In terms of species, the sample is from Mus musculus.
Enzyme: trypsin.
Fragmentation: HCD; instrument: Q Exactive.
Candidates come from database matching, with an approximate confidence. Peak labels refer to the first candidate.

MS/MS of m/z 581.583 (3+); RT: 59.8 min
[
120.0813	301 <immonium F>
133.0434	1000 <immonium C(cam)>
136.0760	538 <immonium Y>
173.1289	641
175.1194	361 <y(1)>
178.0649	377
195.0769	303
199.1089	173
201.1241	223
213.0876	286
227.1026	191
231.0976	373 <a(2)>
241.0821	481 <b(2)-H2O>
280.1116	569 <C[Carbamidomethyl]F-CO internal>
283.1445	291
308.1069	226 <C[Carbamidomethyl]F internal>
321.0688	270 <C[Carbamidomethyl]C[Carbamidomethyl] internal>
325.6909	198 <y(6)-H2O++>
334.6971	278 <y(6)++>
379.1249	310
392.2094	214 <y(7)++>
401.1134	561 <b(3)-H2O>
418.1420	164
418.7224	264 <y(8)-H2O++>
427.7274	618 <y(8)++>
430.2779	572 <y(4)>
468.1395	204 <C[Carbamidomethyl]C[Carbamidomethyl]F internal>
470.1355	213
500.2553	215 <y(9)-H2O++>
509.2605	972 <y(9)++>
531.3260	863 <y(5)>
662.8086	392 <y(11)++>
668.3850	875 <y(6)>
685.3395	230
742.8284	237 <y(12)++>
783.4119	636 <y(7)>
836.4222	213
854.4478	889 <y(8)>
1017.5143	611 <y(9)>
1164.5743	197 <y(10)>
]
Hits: {"EEC[Carbamidomethyl]C[Carbamidomethyl]FYADHTGVVR": "very high"}
Modifications: carbamidomethylation on C3 and carbamidomethylation on C4; Elemental formula: C73H107N21O25S2; Theoretical neutral mass: 1741.7188 Da; Share of listed intensity explained: 78%; Bonds covered: 10 of 13; Measured neutral mass: 1741.727 Da